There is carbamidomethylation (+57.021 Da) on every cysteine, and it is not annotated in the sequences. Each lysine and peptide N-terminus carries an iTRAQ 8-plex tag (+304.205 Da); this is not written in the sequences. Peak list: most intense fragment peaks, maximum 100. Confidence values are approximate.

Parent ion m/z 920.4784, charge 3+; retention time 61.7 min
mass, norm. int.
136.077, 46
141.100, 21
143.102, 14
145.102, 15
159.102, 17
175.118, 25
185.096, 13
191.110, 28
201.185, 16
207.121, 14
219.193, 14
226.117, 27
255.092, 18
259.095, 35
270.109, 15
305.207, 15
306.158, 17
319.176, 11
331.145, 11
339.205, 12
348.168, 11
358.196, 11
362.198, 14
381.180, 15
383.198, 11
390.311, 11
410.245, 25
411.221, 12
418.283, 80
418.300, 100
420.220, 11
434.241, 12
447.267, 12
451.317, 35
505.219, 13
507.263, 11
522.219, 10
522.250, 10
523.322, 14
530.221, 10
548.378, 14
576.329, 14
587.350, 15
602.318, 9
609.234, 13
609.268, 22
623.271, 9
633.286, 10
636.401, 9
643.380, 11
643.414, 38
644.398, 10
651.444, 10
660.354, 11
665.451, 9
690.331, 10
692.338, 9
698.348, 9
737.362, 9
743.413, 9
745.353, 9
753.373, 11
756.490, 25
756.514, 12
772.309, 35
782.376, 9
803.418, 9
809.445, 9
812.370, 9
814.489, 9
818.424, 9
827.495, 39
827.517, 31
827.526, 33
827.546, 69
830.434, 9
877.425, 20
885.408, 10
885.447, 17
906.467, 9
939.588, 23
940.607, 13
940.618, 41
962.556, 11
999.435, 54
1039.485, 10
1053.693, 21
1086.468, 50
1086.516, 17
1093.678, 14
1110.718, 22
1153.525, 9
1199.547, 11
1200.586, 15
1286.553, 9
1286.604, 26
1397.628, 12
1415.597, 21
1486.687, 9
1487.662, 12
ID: IPQLAIIGYAESLSNLYSSEMR
Confidence: 99%
Error: -13.9 ppm; Intensity explained: 29%; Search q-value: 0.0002; Measured neutral mass: 2758.413 Da; Residues whose order the peaks leave open: P2-Q3, A10-E11, S12-L13, S14-N15, L16-Y17, S18-E20
Peak labels: 418.300 is b1, 1086.468 is y9, 136.077 is immonium Y, 940.618 is b6, 643.414 is b3, 827.526 is b5, 1286.604 is y11, 756.490 is b4, 175.118 is y1, 1110.718 is b8, 609.268 is y5, 1053.693 is b7, 306.158 is y2, 523.322 is int. PQLAI, 1093.678 is b8-17, 339.205 is int. PQL, 1397.628 is y12-18, 885.408 is y7, 1486.687 is y13

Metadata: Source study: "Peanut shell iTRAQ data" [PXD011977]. The sample is from Arachis hypogaea. Experimental condition: run type: fraction series; material: shell; extract: high-pH reversed-phase peptide fraction; itraq channels: mixed treatment conditions. enzyme=trypsin. The mass spectrometer was TripleTOF 5600.